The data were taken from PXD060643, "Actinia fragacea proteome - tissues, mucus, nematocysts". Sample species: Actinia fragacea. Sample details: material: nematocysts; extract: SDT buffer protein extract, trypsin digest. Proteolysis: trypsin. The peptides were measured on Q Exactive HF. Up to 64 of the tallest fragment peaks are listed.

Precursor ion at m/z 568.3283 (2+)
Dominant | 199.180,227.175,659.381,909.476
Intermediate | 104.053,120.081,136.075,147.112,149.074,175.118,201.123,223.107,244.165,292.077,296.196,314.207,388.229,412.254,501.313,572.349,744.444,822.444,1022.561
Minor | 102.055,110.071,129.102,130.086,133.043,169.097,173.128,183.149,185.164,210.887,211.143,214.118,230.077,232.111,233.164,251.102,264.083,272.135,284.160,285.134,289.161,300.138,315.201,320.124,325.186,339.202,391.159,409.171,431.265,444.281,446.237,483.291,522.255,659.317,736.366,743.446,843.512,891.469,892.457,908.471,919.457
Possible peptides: {"LLSYSALVNR": "99%"}
Chemical formula: C51H86N14O15
Calculated mass: 1134.6397 Da
Error: +2.1 ppm
Share of listed intensity explained: 70%
Source protein: Vitellogenin-1-like isoform X1 (LOC116292966, A0A6P8HU09)
Observed mass: 1134.642 Da
Residues the ladder does not order: none
Peak labels: y8 909.476; a2 199.180; y6 659.381; b2 227.175; y7 822.444; imm. Y 136.075; y5 572.349; SY-CO internal 223.107; y4 501.313; y1 175.118; y3 388.229; y9 1022.561; LS internal 201.123; b3 314.207; b3-H2O 296.196; SY internal 251.102; y2 289.161; y8-H2O 891.469; y2-NH3 272.135; y8-NH3 892.457; y8-H2O++ 446.237; VN internal 214.118; LS-CO internal 173.128; SYSA internal 409.171